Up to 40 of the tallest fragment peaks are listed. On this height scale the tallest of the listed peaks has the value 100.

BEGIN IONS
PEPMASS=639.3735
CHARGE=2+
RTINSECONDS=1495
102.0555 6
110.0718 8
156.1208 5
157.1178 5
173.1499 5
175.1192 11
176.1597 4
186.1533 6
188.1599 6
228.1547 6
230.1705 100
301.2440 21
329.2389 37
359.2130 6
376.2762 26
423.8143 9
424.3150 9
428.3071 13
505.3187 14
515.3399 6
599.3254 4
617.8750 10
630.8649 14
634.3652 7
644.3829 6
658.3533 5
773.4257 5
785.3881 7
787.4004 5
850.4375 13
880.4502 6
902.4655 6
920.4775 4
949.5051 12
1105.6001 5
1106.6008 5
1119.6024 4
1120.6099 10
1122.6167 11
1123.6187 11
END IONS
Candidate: [TMT6plex]-VVSEEEK[TMT6plex] [99%]
PTMs: a TMT 6/10/11-plex tag on the N-terminus and a TMT 6/10/11-plex tag on K7; Molecular formula: C50[13C]8H98N10[15N]2O19; Calculated monoisotopic mass: 1276.7280 Da; Precursor mass error: +3.5 ppm; Intensity explained: 63%; Bonds covered: 6 of 6; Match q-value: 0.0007; Stretches of unproven order: none
Fragment ions: {"376.2762": "y1", "505.3187": "y2", "634.3652": "y3", "850.4375": "y5", "949.5051": "y6", "329.2389": "b1", "428.3071": "b2", "515.3399": "b3", "644.3829": "b4", "773.4257": "b5", "902.4655": "b6", "301.2440": "a1", "630.8649": "parent-NH3++", "102.0555": "Imm-E", "230.1705": "whole tag"}

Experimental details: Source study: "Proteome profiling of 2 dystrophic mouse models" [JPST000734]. The biological source of the sample is Mus musculus. Experimental condition: strain: C57BL/6 background; material: tibialis anterior muscle; health: mixed: healthy and Duchenne muscular dystrophy models; time: 80 weeks of age; multiplexed genotypes: wild type, mdx, mdx52 (3 mice each); fraction: IEF fraction 39. Digestion enzyme: trypsin. Spectra from Q Exactive, fragmentation method HCD.